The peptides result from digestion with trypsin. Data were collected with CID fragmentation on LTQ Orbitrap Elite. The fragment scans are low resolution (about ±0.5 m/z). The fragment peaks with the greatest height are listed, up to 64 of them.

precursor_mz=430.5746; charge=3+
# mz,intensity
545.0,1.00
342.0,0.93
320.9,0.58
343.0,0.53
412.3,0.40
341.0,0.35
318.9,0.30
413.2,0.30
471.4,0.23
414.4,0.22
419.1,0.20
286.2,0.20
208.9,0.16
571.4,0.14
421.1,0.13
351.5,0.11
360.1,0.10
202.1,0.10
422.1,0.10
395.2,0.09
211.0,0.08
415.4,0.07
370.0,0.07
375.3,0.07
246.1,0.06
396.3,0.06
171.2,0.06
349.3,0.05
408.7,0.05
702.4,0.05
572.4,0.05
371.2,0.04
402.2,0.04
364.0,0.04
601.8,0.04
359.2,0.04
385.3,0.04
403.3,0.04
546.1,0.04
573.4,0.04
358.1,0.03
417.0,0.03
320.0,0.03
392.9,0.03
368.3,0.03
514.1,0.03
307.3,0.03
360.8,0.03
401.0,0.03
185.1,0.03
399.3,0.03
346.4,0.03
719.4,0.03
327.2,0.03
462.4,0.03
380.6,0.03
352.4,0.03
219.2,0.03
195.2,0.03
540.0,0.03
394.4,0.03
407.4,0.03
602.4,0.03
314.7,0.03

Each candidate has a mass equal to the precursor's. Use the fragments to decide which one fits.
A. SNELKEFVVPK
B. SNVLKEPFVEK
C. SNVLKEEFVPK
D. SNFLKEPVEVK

D
Series b and y, matched ions: 8 for A, 6 for B, 8 for C and 14 for D.

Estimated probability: 99%
Labelled peaks:
| m/z | ion |
|---|---|
| 202.1 | b2 |
| 246.1 | y2 |
| 286.2 | y5++ |
| 320.9 | a3 |
| 349.3 | b3 |
| 360.1 | b6++ |
| 375.3 | y3 |
| 471.4 | y8++ |
| 545.0 | y9++ |
| 571.4 | y5 |
| 719.4 | b6 |